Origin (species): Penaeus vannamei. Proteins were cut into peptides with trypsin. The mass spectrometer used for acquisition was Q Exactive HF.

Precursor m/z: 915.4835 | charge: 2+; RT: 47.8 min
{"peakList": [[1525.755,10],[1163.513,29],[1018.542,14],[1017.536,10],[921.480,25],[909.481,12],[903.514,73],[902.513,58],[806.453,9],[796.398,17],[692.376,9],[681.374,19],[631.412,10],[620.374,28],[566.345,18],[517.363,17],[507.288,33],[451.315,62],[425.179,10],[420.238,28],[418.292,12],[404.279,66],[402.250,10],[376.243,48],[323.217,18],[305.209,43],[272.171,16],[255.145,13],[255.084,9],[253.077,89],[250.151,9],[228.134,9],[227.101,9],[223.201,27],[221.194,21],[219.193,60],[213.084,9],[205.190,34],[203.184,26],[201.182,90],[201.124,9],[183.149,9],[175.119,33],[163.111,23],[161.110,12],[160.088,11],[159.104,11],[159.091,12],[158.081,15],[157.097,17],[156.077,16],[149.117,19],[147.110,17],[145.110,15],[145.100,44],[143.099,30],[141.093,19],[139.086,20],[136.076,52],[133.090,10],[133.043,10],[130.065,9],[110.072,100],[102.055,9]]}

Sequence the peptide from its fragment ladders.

At charge 2+, a precursor m/z of 915.4835 gives a neutral mass of 1828.952 Da.

The y ions, taken from the C-terminus, build up from water plus a proton (19.018):
y1 451.315: +432.297 = K(+304.21)
y2 566.345: +115.030 = D
y3 681.374: +115.029 = D
y4 796.398: +115.024 = tentatively D
y5 909.481: +113.083 = L/I
Difference between MH+ and the last y ion: 920.48 = unidentified residues

b ladder (N-terminus first), start = proton (1.007):
b2 507.288: +506.281 = maybe A + M, or D + S, or T + T, after taking off the terminal +304.21; order not shown
b3 620.374: +113.086 = L/I
b4 806.453: +186.079 = W
b5 921.480: +115.027 = D

That gives {506.281}LWDL{115.024}DDK[+304.2054]; these steps do not settle the rest. Leu and Ile weigh the same, so both are written L.

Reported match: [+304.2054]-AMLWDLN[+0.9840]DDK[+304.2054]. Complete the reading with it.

[+304.2054]-AM accounts for the 506.281 gap (calc. 506.283).
N[+0.9840] accounts for the 115.024 gap (calc. 115.027).
The peptide's calculated mass is 1828.949 Da.

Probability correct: 99%
Peak annotations:
- 159.091: W immonium
- 451.315: y1
- 507.288: b2
- 566.345: y2
- 620.374: b3
- 681.374: y3
- 796.398: y4
- 806.453: b4
- 909.481: y5
- 921.480: b5